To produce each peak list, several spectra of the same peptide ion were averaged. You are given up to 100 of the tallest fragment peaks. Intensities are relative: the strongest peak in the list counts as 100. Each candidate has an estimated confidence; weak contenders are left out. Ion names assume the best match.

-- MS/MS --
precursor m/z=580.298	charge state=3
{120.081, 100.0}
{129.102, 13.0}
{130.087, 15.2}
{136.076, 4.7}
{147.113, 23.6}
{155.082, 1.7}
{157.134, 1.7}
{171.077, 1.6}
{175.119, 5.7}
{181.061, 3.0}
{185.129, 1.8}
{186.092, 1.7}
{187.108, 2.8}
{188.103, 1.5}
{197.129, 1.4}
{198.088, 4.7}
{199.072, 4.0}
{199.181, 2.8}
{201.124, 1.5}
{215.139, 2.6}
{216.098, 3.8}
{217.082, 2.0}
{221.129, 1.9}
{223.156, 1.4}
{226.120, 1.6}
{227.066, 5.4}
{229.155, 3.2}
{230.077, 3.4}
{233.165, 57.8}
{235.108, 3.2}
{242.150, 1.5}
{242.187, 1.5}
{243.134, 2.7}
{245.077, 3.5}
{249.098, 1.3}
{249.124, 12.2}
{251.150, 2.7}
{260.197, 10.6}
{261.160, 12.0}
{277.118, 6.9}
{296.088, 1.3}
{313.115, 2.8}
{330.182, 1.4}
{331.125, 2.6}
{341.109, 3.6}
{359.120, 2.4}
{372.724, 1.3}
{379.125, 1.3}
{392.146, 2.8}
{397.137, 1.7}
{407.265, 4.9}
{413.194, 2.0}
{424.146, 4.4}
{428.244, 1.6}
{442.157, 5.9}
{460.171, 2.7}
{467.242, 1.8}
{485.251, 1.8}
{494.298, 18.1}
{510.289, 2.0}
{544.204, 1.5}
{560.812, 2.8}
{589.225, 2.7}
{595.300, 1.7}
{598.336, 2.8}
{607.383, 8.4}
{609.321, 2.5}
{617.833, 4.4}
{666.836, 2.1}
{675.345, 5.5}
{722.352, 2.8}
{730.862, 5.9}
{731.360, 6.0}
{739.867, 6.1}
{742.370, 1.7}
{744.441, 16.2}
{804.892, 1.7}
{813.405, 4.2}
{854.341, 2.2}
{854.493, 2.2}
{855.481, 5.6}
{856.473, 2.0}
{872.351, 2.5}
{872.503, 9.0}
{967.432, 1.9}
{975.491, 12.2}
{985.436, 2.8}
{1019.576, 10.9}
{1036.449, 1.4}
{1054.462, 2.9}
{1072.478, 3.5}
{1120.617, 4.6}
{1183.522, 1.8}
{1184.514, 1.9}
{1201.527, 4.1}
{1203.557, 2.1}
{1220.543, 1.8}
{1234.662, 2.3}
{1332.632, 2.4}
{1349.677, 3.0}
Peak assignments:
  147.11 y1 +K
  260.20 y2 +I
  407.27 y3 +F
  494.30 y4 +S
  607.38 y5 +I
  744.44 y6 +H
  372.72 y6++
  872.50 y7 +Q
  1019.58 y8 +F
  510.29 y8++
  1120.62 y9 +T
  560.81 y9++
  1234.66 y10 +N
  617.83 y10++
  1349.68 y11 +D
  675.35 y11++
  739.87 y12++ +E
  813.41 y13++ +F
  261.16 b2 +LF
  1332.63 b11
  129.10 y1-H2O
  130.09 y1-NH3
  242.19 y2-H2O
  854.49 y7-H2O
  855.48 y7-NH3
  428.24 y7-NH3++
  609.32 y10-NH3++
  730.86 y12-H2O++
  804.89 y13-NH3++
  233.17 a2
  188.10 int(NT-CO)
  198.09 int(NT-H2O)
  201.12 int(IS)
  216.10 int(NT)
  217.08 int(ED-CO)
  221.13 int(TF-CO)
  223.16 int(HI-CO)
  227.07 int(ED-H2O)
  230.08 int(DN)
  235.11 int(SF)
  245.08 int(ED)
  249.12 int(TF)
  251.15 int(HI)
  277.12 int(FE)
  313.12 int(DNT-H2O)
  331.13 int(DNT)
  341.11 int(EDN-H2O)
  359.12 int(EDN)
  392.15 int(FED)
  413.19 int(FQH)
  460.17 int(EDNT)
  485.25 int(HISF)
  120.08 immonium F
  731.36 y12-H2O++ 13C
  856.47 y7-NH3 13C
Candidate peptides:
1. LFEDNTFQHISFIK [very high]
Formula: C82H119N19O23
Calculated monoisotopic mass: 1737.8726 Da
Bonds covered: 13 of 13
Residues whose order the peaks leave open: none

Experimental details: Source organism: Escherichia coli. Fragmentation: HCD.